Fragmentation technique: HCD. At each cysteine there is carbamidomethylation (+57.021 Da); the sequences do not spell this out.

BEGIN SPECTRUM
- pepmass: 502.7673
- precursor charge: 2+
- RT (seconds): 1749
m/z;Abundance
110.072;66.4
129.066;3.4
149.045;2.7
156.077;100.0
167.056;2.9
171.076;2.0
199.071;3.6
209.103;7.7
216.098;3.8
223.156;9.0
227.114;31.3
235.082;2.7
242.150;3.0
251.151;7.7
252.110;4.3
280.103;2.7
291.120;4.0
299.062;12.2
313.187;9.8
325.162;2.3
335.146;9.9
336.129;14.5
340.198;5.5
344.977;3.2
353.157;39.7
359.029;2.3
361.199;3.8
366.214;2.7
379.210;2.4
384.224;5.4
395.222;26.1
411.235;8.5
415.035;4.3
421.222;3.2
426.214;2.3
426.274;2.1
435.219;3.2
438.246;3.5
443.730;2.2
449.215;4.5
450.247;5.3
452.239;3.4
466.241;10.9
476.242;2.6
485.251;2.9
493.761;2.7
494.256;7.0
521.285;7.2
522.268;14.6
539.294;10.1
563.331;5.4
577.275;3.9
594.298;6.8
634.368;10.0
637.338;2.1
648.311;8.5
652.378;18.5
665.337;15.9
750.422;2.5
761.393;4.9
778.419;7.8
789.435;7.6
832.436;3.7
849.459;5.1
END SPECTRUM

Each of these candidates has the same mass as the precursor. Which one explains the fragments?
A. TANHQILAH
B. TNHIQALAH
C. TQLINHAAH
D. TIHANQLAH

The peptide is TNHIQALAH (B). Matched b and y ion counts: 8 for A, 16 for B, 5 for C and 7 for D.

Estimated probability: 0.99
Fragment matches: immonium H (110.072), y1 (156.077), b2-NH3 (199.071), y2-H2O (209.103), b2 (216.098), internal HI-CO (223.156), y2 (227.114), internal IQ (242.150), internal HI (251.151), internal NH (252.110), internal IQA (313.187), a3 (325.162), b3-H2O (335.146), b3-NH3 (336.129), y3 (340.198), b3 (353.157), internal HIQ (379.210), internal QALA (384.224), y7(2+) (395.222), y4 (411.235), internal IQAL (426.274), a4 (438.246), y8-NH3(2+) (443.730), b4-NH3 (449.215), internal HIQA (450.247), y8(2+) (452.239), b4 (466.241), p-H2O(2+) (493.761), p-NH3(2+) (494.256), y5-NH3 (522.268), y5 (539.294), b5-NH3 (577.275), b5 (594.298), a6 (637.338), b6-NH3 (648.311), y6 (652.378), b6 (665.337), a7 (750.422), b7-NH3 (761.393), b7 (778.419), y7 (789.435), b8-NH3 (832.436), b8 (849.459)